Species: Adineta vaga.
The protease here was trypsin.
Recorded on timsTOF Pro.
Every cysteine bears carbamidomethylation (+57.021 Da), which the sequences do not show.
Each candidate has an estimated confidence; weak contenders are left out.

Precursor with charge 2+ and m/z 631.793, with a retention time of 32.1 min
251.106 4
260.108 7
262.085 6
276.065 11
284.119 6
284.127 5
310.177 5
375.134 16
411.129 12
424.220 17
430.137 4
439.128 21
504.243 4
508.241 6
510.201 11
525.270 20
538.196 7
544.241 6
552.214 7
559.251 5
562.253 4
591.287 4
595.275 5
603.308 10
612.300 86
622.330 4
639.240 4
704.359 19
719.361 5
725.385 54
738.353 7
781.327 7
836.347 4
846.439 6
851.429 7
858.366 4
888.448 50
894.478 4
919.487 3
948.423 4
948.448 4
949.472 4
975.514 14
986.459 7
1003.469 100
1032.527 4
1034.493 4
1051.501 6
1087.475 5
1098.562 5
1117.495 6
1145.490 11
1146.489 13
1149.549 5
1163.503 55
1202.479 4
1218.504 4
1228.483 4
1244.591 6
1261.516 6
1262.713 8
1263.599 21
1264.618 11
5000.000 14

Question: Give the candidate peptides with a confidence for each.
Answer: VCDYISTNYK [0.99]

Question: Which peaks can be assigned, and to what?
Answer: y8 = 1003.469; y5 = 612.300; y9 = 1163.503; y6 = 725.385; y7 = 888.448; int(CDY) = 439.128; y4 = 525.270; y3 = 424.220; b3 = 375.134; y9-17 = 1146.489; int(CD) = 276.065; y9-18 = 1145.490; a4 = 510.201; b4 = 538.196; int(CDYI) = 552.214; b2 = 260.108; y4-17 = 508.241; y2 = 310.177; y5-17 = 595.275

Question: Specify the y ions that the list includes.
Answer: y2, y3, y4, y5, y6, y7, y8 and y9.

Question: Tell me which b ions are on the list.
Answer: b2, b3 and b4.

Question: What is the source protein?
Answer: Lipoxygenase domain-containing protein (EDS130_LOCUS38571, A0A815ND35, Adineta ricciae), residues 1018 to 1027.

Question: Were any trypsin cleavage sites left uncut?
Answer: It has none.